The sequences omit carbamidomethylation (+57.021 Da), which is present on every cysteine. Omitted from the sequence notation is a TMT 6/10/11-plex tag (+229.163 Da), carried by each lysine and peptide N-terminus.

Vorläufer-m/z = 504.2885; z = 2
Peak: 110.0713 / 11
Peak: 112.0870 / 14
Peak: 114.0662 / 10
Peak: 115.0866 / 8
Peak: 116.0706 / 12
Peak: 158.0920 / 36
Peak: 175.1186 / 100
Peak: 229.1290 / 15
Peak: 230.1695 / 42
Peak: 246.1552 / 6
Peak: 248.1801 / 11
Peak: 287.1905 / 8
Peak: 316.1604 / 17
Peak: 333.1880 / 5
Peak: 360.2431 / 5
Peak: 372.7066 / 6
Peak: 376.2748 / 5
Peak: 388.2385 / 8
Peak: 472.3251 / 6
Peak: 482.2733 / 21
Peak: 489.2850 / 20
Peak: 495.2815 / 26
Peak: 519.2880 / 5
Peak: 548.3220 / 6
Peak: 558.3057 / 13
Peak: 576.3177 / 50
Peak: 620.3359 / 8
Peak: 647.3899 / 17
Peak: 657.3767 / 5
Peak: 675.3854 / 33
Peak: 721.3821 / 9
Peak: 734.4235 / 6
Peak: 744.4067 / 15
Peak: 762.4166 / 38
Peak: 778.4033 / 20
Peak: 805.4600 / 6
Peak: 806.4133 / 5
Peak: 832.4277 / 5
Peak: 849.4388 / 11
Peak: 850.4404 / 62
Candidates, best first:
* GTTSVSAR - 99%
PTMs: only the fixed ones
Chemical formula: C38[13C]4H75N12[15N]O15
Theoretical neutral mass: 1006.5610 Da
Mass error: +1.4 ppm
Intensity explained: 72%
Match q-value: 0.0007
Species: Nematostella vectensis
Residues the ladder does not order: none
Peak assignments:
imm R-NH3 112.0870
y1-NH3+ 158.0920
y1+ 175.1186
y2-NH3+ 229.1290
tag ion 230.1695
y2+ 246.1552
b1+ 287.1905
y3-NH3+ 316.1604
y3+ 333.1880
a2+ 360.2431
b2+ 388.2385
b3+ 489.2850
parent-H2O++ 495.2815
y5+ 519.2880
a4+ 548.3220
b4-H2O+ 558.3057
b4+ 576.3177
y6+ 620.3359
a5+ 647.3899
b5-H2O+ 657.3767
b5+ 675.3854
y7+ 721.3821
a6+ 734.4235
b6-H2O+ 744.4067
b6+ 762.4166

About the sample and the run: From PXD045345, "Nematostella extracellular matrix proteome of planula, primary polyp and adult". The specimen is from Nematostella vectensis. Experimental condition: material: decellularized mesoglea (extracellular matrix). The proteins had been digested by trypsin. The experiment used Q Exactive as its mass spectrometer.